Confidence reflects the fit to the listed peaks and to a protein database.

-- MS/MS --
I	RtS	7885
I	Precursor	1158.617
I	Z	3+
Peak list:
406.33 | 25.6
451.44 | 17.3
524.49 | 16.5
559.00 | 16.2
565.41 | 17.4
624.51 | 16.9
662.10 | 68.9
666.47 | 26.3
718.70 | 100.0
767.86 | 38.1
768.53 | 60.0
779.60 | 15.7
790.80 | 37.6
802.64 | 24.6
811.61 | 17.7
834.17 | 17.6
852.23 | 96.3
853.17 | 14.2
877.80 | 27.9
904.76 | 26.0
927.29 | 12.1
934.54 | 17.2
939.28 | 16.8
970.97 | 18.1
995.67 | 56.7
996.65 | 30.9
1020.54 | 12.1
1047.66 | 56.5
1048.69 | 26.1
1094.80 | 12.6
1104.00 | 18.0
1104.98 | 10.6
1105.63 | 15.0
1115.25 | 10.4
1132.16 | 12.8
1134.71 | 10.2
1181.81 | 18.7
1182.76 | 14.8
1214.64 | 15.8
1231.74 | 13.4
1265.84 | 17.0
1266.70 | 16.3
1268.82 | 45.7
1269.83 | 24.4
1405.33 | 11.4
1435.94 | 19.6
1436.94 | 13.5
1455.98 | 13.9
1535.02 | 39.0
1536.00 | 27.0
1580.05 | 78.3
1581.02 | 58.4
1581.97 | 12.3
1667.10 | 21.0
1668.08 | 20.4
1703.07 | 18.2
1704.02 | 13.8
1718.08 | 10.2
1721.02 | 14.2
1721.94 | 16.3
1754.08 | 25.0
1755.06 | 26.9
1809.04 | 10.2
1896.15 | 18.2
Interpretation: (+304.21)-TPGESSAISMGIVSVSSPDVSSVSELTNK(+304.21)
Posterior probability: 0.99
Modifications: a TMTpro tag on the N-terminus and a TMTpro tag on K29 | Molecular formula: C135[13C]14H251N33[15N]4O54S | Calculated mass: 3472.8104 Da | Bonds covered: 20 of 28 | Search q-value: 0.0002 | Protein: E3 ubiquitin-protein ligase HECTD1 (HECTD1, Q9ULT8) | Species: Homo sapiens | Residues the ladder does not order: P2-A7, P18-V20, S24-E25
Matched peaks:
- b_1, 406.33
- y_1, 451.44
- b_8++, 524.49
- y_2, 565.41
- b_11++, 662.10
- y_3, 666.47
- b_12++, 718.70
- y_4, 779.60
- y_12++, 790.80
- b_14-H2O++, 802.64
- b_14++, 811.61
- y_13++, 834.17
- b_15-H2O++, 852.23
- y_14++, 877.80
- b_16++, 904.76
- y_15++, 927.29
- b_7, 934.54
- b_17-H2O++, 939.28
- y_16++, 970.97
- y_6, 995.67
- y_17++, 1020.54
- b_8, 1047.66
- b_8 isotope, 1048.69
- y_7, 1094.80
- b_20++, 1104.00
- b_9, 1134.71
- y_8, 1181.81
- y_8 isotope, 1182.76
- b_10, 1265.84
- b_10 isotope, 1266.70
- y_9, 1268.82
- y_9 isotope, 1269.83
- b_12, 1435.94
- b_12 isotope, 1436.94
- y_28++, 1535.02
- y_12, 1580.05
- y_12 isotope, 1581.02
- y_13, 1667.10
- y_13 isotope, 1668.08
- b_15, 1721.02
- b_15 isotope, 1721.94
- y_14, 1754.08
- y_14 isotope, 1755.06

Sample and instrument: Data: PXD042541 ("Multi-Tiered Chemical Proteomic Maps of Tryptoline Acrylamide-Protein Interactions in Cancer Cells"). Sample origin: Homo sapiens. Sample conditions: strain: Ramos; material: cells. Proteins were cut into peptides with trypsin. Dissociation method: CID. Fragment masses are of low resolution, good to about 0.5 m/z.